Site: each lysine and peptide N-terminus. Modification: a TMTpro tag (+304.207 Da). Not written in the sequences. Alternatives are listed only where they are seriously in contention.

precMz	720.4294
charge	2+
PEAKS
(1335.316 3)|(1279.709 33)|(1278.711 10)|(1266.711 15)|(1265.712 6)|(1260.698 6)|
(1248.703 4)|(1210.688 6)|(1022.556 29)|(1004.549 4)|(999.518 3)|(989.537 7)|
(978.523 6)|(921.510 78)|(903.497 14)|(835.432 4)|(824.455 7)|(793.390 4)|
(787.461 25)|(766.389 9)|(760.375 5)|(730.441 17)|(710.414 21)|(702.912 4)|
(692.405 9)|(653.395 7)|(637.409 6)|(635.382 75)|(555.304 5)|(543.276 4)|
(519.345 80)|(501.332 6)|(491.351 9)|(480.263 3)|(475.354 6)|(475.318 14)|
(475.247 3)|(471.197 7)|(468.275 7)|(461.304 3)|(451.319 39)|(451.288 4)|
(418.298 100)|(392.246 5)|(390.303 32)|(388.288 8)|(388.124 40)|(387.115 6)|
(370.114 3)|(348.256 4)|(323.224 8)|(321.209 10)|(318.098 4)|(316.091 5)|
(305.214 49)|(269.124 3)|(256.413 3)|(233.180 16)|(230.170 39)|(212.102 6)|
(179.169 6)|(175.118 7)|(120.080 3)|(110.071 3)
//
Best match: LTPNGW[+15.9949]K (good)
Protein match: 2,4-dienoyl-CoA reductase [(3E)-enoyl-CoA-producing], mitochondrial (Decr1, Q9CQ62)
Taxon: Mus musculus
Neutral mass: 1438.844 Da
Residues whose order the peaks leave open: none
Fragment matches: int(PN) (212.102), int(PNG) (269.124), tag ion (305.214), a1 (390.303), b1 (418.298), y1 (451.319), int(PNGW[+15.9949]) (471.197), a2 (491.351), b2-H2O (501.332), b2 (519.345), y2-H2O (635.382), y2 (653.395), y3-H2O (692.405), y3 (710.414), b4 (730.441), b5 (787.461), y4 (824.455), y5 (921.510), b6 (989.537), y6-H2O (1004.549), y6 (1022.556)

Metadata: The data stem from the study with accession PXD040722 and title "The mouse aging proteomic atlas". The biological source of the sample is Mus musculus. Proteins were cut into peptides with trypsin. Run on Orbitrap Fusion Lumos.